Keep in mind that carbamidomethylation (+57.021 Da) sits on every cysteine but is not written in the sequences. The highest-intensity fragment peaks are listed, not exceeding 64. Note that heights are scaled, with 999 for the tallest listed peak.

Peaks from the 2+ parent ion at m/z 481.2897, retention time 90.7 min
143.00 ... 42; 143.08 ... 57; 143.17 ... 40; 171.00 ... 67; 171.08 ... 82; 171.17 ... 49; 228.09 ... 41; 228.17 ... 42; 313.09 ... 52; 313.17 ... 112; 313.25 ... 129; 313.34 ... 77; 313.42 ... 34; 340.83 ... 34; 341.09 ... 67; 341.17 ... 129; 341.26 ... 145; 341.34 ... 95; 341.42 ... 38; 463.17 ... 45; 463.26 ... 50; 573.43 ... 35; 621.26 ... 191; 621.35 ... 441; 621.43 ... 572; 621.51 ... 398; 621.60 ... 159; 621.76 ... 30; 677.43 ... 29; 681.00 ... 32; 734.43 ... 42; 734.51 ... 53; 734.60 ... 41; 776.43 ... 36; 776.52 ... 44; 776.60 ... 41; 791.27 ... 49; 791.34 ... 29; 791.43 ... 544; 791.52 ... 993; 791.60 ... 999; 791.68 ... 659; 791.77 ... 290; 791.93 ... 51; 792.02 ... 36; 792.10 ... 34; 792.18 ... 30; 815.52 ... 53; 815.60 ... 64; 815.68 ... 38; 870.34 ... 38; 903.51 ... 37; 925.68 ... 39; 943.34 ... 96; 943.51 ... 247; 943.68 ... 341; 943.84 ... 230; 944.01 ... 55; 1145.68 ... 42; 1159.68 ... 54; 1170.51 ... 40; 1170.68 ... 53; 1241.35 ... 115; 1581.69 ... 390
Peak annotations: 621.43 y5, 734.51 y6 +I, 791.60 y7 +G, 171.08 b2 +GI, 228.09 b3 +G, 341.17 b4 +I, 815.60 b8, 143.08 a2, 313.25 a4
Assignment: GIGIFDIVK, probability 0.90
Elemental formula: C46H76N10O12
Theoretical neutral mass: 960.5644 Da
Precursor mass error: +0.4 ppm
Intensity explained: 23%
Bond coverage: 4 of 8
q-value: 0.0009
Source protein: HPr kinase/phosphorylase (hprK, P61325)
Location: 207-215

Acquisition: Species listed for the study: Mycoplasmoides genitalium G37 and Mycoplasma mycoides subsp. capri str. GM12. Recorded for this sample: strain: JCVI-Syn3A; material: membrane-enriched cell fraction; genotype: synthetic minimal genome; medium: SP4 medium with 3 mg/mL maltose; time: stationary phase; extract: trypsin/Lys-C digest, C18 cleanup. enzyme=trypsin. The instrument was LTQ Orbitrap Velos Pro. Fragment masses are of low resolution, good to about 0.5 m/z.